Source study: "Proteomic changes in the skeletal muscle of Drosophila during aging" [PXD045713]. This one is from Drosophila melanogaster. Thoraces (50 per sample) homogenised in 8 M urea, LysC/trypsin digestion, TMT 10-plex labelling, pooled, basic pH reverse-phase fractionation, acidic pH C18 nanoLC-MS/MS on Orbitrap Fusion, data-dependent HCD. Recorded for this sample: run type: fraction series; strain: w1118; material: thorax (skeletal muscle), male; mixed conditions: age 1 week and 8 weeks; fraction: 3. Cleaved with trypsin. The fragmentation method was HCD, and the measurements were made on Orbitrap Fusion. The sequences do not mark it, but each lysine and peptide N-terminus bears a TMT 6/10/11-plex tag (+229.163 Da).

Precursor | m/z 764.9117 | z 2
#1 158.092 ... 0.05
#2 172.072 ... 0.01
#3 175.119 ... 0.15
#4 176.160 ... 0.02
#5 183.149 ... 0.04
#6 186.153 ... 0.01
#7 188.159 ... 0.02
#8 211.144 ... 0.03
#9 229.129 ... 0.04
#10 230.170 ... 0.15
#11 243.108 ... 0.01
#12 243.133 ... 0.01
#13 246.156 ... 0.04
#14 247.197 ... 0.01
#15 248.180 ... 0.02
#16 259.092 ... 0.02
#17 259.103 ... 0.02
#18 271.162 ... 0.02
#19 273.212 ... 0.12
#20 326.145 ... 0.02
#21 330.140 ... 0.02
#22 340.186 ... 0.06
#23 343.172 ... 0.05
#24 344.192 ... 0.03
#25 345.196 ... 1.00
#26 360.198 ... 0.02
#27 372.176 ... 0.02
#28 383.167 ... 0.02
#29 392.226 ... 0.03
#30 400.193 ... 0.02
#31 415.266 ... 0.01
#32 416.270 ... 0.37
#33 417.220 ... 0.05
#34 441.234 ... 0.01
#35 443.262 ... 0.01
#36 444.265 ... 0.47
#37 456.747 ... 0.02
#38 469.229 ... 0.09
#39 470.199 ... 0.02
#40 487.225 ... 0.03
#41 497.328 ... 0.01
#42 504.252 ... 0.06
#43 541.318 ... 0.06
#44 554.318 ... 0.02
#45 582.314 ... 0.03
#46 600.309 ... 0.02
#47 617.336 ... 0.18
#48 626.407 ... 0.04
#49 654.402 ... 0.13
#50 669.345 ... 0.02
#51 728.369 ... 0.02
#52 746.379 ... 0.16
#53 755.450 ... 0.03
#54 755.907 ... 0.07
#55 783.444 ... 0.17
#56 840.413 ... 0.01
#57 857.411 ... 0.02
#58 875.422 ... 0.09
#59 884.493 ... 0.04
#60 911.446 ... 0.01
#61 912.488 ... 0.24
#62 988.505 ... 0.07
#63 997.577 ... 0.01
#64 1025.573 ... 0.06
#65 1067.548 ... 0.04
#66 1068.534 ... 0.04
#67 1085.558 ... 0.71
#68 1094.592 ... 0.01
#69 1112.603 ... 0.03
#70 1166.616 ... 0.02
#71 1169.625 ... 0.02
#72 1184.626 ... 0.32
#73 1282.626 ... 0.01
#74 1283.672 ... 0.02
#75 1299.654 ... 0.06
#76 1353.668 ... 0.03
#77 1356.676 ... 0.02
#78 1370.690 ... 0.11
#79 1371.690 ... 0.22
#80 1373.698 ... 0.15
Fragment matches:
- 175.119: y1+
- 246.156: y2+
- 360.198: y3+
- 417.220: y4+
- 504.252: y5+
- 617.336: y6+
- 746.379: y7+
- 875.422: y8+
- 988.505: y9+
- 1085.558: y10+
- 1184.626: y11+
- 345.196: b1+
- 444.265: b2+
- 541.318: b3+
- 654.402: b4+
- 783.444: b5+
- 912.488: b6+
- 1025.573: b7+
- 1112.603: b8+
- 1169.625: b9+
- 1283.672: b10+
- 158.092: y1-NH3+
- 229.129: y2-NH3+
- 343.172: y3-NH3+
- 400.193: y4-NH3+
- 487.225: y5-NH3+
- 600.309: y6-NH3+
- 728.369: y7-H2O+
- 857.411: y8-H2O+
- 1067.548: y10-H2O+
- 1068.534: y10-NH3+
- 1166.616: y11-H2O+
- 1094.592: b8-H2O+
- 416.270: a2+
- 626.407: a4+
- 755.450: a5+
- 884.493: a6+
- 997.577: a7+
- 755.907: parent-H2O++
- 172.072: int GN
- 183.149: int PL-CO
- 211.144: int PL
- 243.108: int GNA
- 243.133: int LE
- 259.092: int EE
- 259.103: int SGN
- 330.140: int SGNA
- 340.186: int PLE
- 372.176: int LEE
- 469.229: int PLEE
- 582.314: int PLEEL
- 669.345: int PLEELS
- 230.170: tag ion
Candidate sequences:
1. DVPLEELSGNAR [0.99]
Calculated monoisotopic mass: 1527.8096 Da
Error: -0.5 ppm
Share of listed intensity explained: 84%
Bond coverage: 11 of 11
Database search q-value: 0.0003
From protein: Globin (glob1, Q9U1K3)
Protein positions: 46-57
Taxon: Drosophila melanogaster
Order taken from the database: none